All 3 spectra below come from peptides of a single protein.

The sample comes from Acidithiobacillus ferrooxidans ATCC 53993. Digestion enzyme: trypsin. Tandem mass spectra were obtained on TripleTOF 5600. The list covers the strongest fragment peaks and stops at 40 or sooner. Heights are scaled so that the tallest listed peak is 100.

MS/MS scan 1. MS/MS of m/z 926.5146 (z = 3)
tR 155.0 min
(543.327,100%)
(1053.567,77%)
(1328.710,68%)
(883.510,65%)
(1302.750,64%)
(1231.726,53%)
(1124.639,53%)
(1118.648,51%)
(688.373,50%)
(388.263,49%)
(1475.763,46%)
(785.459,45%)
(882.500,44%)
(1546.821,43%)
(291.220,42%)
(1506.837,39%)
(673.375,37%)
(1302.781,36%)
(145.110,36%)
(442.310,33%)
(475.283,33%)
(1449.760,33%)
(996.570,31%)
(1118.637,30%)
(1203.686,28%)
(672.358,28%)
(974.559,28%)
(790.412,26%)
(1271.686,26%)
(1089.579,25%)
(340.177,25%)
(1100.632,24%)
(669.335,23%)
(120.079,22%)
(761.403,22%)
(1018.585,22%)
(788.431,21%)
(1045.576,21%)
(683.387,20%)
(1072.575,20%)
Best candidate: (itraq4)-LALMDK(itraq4)GTIAFGFAGNPLEPTAVR
Reliability: high
Fragment ions:
543.327,y5+
672.358,y6+ +E
785.459,y7+ +L
882.500,y8+ +P
1053.567,y10+ +GN
1271.686,y12+ +FA
1328.710,y13+ +G
1475.763,y14+ +F
1546.821,y15+ +A
1045.576,y19++
442.310,b3+ +(itraq4)-LAL
688.373,b5+ +MD
1118.648,b8+ +K(itraq4)GT
1231.726,b9+ +I
1302.781,b10+ +A
1506.837,b12+ +FG
1100.632,b8-H2O+
120.079,F immonium
145.110,whole tag

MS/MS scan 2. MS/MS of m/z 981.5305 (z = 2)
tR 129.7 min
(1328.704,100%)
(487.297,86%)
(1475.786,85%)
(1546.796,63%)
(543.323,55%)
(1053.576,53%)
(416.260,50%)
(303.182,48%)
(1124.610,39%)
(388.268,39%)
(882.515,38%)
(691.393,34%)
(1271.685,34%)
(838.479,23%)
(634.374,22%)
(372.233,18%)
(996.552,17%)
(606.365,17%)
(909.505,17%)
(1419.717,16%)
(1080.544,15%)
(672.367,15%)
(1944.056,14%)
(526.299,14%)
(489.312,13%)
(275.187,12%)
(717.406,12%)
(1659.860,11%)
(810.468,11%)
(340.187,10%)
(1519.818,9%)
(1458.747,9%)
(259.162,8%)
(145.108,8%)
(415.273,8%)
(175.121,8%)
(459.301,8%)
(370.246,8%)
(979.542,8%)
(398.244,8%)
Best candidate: (itraq4)-GTIAFGFAGNPLEPTAVR
Reliability: high
Fragment ions:
175.121,y1+ +R
543.323,y5+
672.367,y6+ +E
882.515,y8+ +PL
996.552,y9+ +N
1053.576,y10+ +G
1124.610,y11+ +A
1271.685,y12+ +F
1328.704,y13+ +G
1475.786,y14+ +F
1546.796,y15+ +A
1659.860,y16+ +I
303.182,b2+ +(itraq4)-GT
416.260,b3+ +I
487.297,b4+ +A
634.374,b5+ +F
691.393,b6+ +G
909.505,b8+ +FA
1080.544,b10+ +GN
1419.717,b13+ +PLE
526.299,y5-NH3+
1458.747,y14-NH3+
398.244,b3-H2O+
275.187,a2+
388.268,a3+
340.187,internal PLE

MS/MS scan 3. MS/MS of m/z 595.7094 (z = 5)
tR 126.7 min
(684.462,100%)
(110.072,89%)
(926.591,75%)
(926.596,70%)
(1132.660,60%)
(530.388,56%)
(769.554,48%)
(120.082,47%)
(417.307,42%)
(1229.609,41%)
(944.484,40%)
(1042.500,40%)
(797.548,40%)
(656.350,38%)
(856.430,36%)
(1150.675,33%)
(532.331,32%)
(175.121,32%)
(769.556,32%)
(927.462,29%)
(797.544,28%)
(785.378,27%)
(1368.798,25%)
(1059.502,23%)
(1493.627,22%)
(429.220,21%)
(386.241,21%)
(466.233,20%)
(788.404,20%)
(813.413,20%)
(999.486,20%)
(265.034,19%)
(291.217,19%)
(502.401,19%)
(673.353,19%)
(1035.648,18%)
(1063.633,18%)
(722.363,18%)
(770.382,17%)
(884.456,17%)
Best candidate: (itraq4)-K(itraq4)LPGIEHSFAIC(mmts)DGIDAAENIRDR
Reliability: high
Fragment ions:
175.121,y1+ +R
944.484,y8+
1059.502,y9+ +D
1229.609,y11+ +GI
1493.627,y13+ +C(mmts)D
417.307,b1+ +(itraq4)-K(itraq4)
530.388,b2+ +L
684.462,b4+ +PG
797.548,b5+ +I
926.591,b6+ +E
1063.633,b7+ +H
532.331,b7++
1150.675,b8+ +S
1368.798,b10+ +FA
429.220,y3-NH3+
656.350,y5-NH3+
785.378,y6-NH3+
856.430,y7-NH3+
927.462,y8-NH3+
1042.500,y9-NH3+
1132.660,b8-H2O+
502.401,a2+
769.554,a5+
1035.648,a7+
110.072,H immonium
120.082,F immonium

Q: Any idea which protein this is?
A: NAD(P)/FAD-dependent oxidoreductase (DN052_06865, A0A2W1KJS3).

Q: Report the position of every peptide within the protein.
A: KLPGIEHSFAICDGIDAAENIRDR (110-133), LALMDKGTIAFGFAGNPLEPTAVR (134-157), GTIAFGFAGNPLEPTAVR (140-157).

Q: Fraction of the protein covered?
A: Residues covered: 48; residues in the protein: 375; coverage: 13%.